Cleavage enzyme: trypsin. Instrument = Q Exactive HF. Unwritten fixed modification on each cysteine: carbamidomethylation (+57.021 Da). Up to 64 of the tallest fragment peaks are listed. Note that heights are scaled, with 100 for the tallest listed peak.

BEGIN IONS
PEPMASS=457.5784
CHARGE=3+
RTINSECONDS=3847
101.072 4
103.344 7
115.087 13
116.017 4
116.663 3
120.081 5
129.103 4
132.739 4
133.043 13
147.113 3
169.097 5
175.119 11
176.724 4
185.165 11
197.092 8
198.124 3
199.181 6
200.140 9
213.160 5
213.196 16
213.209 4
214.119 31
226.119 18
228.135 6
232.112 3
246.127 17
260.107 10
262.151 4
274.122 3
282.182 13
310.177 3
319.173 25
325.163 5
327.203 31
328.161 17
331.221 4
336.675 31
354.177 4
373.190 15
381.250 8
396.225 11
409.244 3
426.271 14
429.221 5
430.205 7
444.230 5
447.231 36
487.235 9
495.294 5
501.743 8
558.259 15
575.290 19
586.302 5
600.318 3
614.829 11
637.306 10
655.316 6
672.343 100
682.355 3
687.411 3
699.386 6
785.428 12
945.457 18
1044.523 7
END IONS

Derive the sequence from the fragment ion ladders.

Precursor record: m/z 457.5784 | charge 3+ | neutral mass 1369.713 Da.

From a start of water plus a proton (19.018), the y ions read from the C-terminal end:
y1 175.119: +156.101 = R
y2 262.151: +87.032 = S
y3 319.173: +57.022 = G
y4 447.231: +128.058 = Q
y5 575.290: +128.059 = Q
y6 672.343: +97.053 = P
y7 785.428: +113.085 = L/I
y8 945.457: +160.029 = C(+57.02)
y9 1044.523: +99.066 = V
From the end of the y ladder to the whole peptide (MH+): 326.20 = an open gap

b series, N-terminal end first, starting from the mass of a proton (1.007):
b2 214.119: +213.112 = a gap (could be G + R, or N + V, in either order)
b3 327.203: +113.084 = L/I
b4 426.271: +99.068 = V
b5 586.302: +160.031 = C(+57.02)
b6 699.386: +113.084 = L/I

Partial sequence: <gap 213.112>LVCLPQQGSR. L = Leu or Ile.

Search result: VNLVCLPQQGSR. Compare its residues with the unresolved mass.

213.112 Da is VN, whose residues add up to 213.111.
Its calculated mass is 1369.714 Da, and the precursor gives 1369.713.

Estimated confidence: 99%
Labelled peaks: 672.343 y6, 447.231 y4, 336.675 y6(2+), 214.119 b2, 327.203 b3, 319.173 y3, 575.290 y5, 945.457 y8, 226.119 int PQ, 328.161 y6-NH3(2+), 246.127 int CL-CO, 558.259 y5-NH3, 373.190 int LVC, 426.271 b4, 133.043 imm. C(cam), 785.428 y7, 175.119 y1, 185.165 int LV-CO, 260.107 int VC, 200.140 int NL-CO, 487.235 int NLVC, 197.092 b2-NH3, 1044.523 y9, 430.205 y4-NH3, 655.316 y6-NH3, 699.386 b6, 228.135 int NL, 213.160 int LV, 429.221 y4-H2O, 586.302 b5, 101.072 imm. Q, 354.177 int PQQ, 262.151 y2, 682.355 b6-NH3, 274.122 int CL, 310.177 b3-NH3, 409.244 b4-NH3, 198.124 int PQ-CO, 232.112 int VC-CO